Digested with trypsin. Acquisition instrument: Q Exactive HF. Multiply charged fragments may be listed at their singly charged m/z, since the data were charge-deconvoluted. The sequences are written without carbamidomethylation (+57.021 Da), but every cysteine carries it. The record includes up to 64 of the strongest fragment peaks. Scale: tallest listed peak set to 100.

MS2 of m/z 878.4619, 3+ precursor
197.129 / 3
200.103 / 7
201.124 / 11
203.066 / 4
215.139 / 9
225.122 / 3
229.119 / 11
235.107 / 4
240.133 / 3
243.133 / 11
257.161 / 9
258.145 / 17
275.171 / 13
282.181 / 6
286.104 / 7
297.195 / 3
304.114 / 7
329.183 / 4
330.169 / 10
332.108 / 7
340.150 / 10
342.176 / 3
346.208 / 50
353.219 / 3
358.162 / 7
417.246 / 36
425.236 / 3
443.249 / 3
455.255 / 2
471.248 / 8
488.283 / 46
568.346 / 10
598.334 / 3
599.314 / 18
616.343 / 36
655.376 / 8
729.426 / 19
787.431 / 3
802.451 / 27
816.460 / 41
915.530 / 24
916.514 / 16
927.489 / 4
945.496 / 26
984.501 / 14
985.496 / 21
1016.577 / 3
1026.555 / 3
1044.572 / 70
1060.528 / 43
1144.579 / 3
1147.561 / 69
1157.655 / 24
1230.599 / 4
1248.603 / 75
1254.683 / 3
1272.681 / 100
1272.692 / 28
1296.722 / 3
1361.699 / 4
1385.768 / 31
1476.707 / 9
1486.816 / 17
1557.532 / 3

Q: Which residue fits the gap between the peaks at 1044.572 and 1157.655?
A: Peak-to-peak difference 113.083; matches leucine or isoleucine (L/I), residue mass 113.084.

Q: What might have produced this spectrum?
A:
* KPAGTLSFLELDITSDESIQAAAQK (0.99)

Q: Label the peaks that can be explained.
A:
197.13  TL-H2O internal
200.10  QA internal
201.12  LS internal
203.07  SD internal
215.14  TL internal
225.12  LE-H2O internal
229.12  LD internal
235.11  SF internal
243.13  LE internal
257.16  y2-H2O
258.15  y2-NH3
275.17  y2
286.10  TSD-H2O internal
297.20  b3
304.11  TSD internal
329.18  y3-NH3
330.17  DIT internal
332.11  SDE internal
340.15  ELD-H2O internal
342.18  QAAA internal
346.21  y3
358.16  ELD internal
417.25  y4
443.25  LDIT internal
455.26  b5
471.25  LELD internal
488.28  y5
568.35  b6
599.31  y6-NH3
616.34  y6
655.38  b7
729.43  y7
787.43  b15^2
802.45  b8
816.46  y8
915.53  b9
927.49  y9-H2O
945.50  y9
1016.58  a10
1026.56  b10-H2O
1044.57  b10
1060.53  y10
1144.58  b22^2
1147.56  y11
1157.66  b11
1230.60  y12-H2O
1248.60  y12
1254.68  b12-H2O
1272.68  b12
1361.70  y13
1385.77  b13
1476.71  y14
1486.82  b14

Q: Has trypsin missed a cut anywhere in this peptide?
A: None.